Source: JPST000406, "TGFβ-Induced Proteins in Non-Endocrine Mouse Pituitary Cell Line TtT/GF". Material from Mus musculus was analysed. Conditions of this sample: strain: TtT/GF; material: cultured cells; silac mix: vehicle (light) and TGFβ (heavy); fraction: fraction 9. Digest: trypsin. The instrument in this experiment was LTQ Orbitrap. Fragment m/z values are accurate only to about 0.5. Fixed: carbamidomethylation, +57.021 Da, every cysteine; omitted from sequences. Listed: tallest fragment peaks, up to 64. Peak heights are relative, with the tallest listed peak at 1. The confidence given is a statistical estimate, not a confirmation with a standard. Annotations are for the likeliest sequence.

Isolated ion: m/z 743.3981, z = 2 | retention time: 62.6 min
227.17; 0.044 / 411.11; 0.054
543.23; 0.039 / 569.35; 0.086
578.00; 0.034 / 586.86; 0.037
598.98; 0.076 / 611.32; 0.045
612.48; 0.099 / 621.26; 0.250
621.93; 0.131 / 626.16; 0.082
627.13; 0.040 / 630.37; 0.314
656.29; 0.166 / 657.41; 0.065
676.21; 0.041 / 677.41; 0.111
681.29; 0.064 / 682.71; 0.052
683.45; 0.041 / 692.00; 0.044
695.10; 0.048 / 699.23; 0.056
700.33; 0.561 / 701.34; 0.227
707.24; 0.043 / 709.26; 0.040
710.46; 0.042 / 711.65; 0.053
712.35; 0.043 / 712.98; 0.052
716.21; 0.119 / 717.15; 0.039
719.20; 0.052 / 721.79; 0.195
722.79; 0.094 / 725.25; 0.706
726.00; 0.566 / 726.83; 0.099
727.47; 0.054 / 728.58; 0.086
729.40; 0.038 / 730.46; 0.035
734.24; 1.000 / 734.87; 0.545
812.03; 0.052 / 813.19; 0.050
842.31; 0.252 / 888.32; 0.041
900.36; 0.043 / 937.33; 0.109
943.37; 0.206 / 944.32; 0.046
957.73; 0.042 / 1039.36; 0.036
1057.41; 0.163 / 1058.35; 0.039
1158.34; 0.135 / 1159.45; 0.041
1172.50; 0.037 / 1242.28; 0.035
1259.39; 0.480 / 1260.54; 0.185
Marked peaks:
| m/z | ion |
|---|---|
| 569.35 | y5 |
| 656.29 | y6 |
| 842.31 | y7 |
| 943.37 | y8 |
| 1057.41 | y9 |
| 1158.34 | y10 |
| 1259.39 | y11 |
| 630.37 | y11^2 |
| 227.17 | b2 |
| 543.23 | b5 |
| 1039.36 | y9-18 |
| 621.26 | y11-18^2 |
| 411.11 | b4-18 |
| 626.16 | b6-18 |
| 900.36 | b8-17 |
| 734.24 | parent-18^2 |
| 627.13 | b6-18 isotope |
| 657.41 | y6 isotope |
| 944.32 | y8 isotope |
| 1058.35 | y9 isotope |
| 1159.45 | y10 isotope |
| 1260.54 | y11 isotope |
Ranking:
- ILTTNTWSSELSK(+6.02) - 0.99
Calculated mass: 1484.7818 Da
Cleavages seen: 7 of 12
Species: Mus musculus
Measured neutral mass: 1484.782 Da
Residues the ladder does not order: S9-K13